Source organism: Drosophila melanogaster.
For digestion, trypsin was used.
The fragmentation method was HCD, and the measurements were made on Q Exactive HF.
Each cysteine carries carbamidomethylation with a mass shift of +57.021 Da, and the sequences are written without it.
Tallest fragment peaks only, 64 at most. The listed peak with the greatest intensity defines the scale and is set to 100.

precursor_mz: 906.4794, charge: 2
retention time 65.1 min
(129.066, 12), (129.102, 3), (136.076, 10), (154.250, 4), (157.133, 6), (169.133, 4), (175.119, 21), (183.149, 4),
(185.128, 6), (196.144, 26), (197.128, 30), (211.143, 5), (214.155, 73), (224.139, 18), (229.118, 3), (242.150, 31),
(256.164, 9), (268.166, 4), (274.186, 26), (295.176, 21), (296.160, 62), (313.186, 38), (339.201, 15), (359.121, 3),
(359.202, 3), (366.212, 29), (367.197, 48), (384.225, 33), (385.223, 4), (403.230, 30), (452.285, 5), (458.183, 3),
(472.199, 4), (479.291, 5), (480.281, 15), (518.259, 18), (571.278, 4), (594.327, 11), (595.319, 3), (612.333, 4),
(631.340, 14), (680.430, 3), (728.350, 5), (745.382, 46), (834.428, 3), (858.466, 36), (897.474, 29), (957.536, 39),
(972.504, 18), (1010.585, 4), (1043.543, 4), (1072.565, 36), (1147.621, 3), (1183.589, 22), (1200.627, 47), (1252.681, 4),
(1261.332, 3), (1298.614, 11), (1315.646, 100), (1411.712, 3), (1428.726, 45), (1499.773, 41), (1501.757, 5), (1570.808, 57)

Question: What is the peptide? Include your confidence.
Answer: QIAAIDQDVINLDEVR [99%]

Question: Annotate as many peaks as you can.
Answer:
mz,ion
1315.65,y11
214.16,a2
296.16,b3-NH3
1570.81,y14
367.20,b4-NH3
1200.63,y10
745.38,y6
1428.73,y12
1499.77,y13
957.54,y8
313.19,b3
858.47,y7
1072.57,y9
384.23,b4
242.15,b2
403.23,y3
366.21,b4-H2O
897.47,p-H2O++
274.19,y2
1183.59,y10-NH3
295.18,b3-H2O
175.12,y1
518.26,y4
224.14,b2-H2O
480.28,b5-NH3
631.34,y5
1298.61,y11-NH3
594.33,b6-H2O
256.16,IAA internal
157.13,IA-CO internal
185.13,IA internal
728.35,y6-NH3
479.29,b5-H2O
385.22,y3-H2O
612.33,b6
229.12,ID internal
359.12,DQD internal
1411.71,y12-NH3

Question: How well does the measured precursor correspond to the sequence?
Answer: Against the calculated m/z of 906.4785, the error is +1.0 ppm.

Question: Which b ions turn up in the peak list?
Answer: b2, b3, b4 and b6.

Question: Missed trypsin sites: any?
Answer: No.